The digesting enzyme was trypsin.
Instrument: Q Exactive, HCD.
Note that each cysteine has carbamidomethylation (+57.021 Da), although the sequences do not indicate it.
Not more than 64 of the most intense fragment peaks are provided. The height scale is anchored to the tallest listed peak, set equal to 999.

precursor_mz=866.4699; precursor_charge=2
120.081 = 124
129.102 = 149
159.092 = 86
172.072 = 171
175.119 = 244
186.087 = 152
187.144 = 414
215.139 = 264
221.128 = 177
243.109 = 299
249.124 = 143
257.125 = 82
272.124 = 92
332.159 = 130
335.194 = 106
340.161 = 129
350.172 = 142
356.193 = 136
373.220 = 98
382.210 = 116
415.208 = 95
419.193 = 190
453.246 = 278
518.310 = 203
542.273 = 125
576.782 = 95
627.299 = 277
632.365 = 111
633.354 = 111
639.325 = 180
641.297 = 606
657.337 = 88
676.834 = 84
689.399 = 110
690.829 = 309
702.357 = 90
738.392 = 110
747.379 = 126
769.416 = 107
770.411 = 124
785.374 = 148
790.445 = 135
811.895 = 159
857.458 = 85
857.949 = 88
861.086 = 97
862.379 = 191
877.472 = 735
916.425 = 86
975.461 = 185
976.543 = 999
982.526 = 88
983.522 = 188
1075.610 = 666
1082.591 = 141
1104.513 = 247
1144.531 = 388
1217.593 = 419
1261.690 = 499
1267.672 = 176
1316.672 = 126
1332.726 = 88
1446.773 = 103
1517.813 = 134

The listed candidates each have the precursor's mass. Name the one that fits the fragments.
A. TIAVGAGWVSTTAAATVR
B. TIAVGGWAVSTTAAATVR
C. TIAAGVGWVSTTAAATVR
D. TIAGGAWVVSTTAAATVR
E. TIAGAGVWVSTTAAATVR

Best fit: D
How many b and y ions does each candidate match? 8 for A, 8 for B, 8 for C, 12 for D and 9 for E.

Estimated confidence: high
Marked peaks: W immonium at 159.092; y1 at 175.119; internal-AGG at 186.087; a2 at 187.144; b2 at 215.139; internal-AGGA at 257.125; b5-H2O at 382.210; b6-H2O at 453.246; b7-H2O at 639.325; b7 at 657.337; y7 at 689.399; b8-H2O at 738.392; y8 at 790.445; y9 at 877.472; y10 at 976.543; y11 at 1075.610; y12 at 1261.690; y13 at 1332.726; y15 at 1446.773; y16 at 1517.813